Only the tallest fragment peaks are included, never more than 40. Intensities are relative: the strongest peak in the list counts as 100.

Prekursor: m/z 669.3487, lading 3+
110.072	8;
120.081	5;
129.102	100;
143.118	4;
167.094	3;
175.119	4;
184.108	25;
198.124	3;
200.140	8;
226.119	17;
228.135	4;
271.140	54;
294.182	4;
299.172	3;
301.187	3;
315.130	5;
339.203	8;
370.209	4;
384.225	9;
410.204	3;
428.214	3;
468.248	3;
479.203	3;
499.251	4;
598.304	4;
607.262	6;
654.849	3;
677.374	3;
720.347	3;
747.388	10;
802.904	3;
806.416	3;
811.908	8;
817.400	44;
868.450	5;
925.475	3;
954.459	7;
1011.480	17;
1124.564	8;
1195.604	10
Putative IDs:
#1 [Carbamidomethyl]-VNIEGGAIALGHPLGASGC[Carbamidomethyl]R | good
PTMs: carbamidomethylation on the N-terminus and carbamidomethylation on C19
Molecular formula: C84H140N28O27S
Error: +3.9 ppm
Intensity explained: 79%
Protein match: Acetyl-CoA acetyltransferase, cytosolic (ACAT2, Q9BWD1)
Position in protein: 342-361
Protein's organism: Homo sapiens
Residues whose order the peaks leave open: G5-A7, G15-A16, S17-C19
Interpreted peaks: y1 175.12, y4 479.20, y6 607.26, y7 720.35, y8 817.40, y9 954.46, y10 1011.48, y11 1124.56, y12 1195.60, y12(2+) 598.30, y13(2+) 654.85, y16(2+) 747.39, y17(2+) 811.91, y18(2+) 868.45, y19(2+) 925.48, b2 271.14, b3 384.23, y17-H2O(2+) 802.90, a1 129.10, int NI-CO 200.14, int NI 228.14, int GGAI 299.17, int EGGA 315.13, int PLGA 339.20, immonium H 110.07

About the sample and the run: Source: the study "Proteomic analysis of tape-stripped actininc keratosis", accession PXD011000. Derived from Homo sapiens. Recorded for this sample: material: skin stratum corneum (tape strip); clinical group: actinic keratosis lesion. Digested with trypsin. For these measurements the instrument was Q Exactive and fragmentation was done by HCD.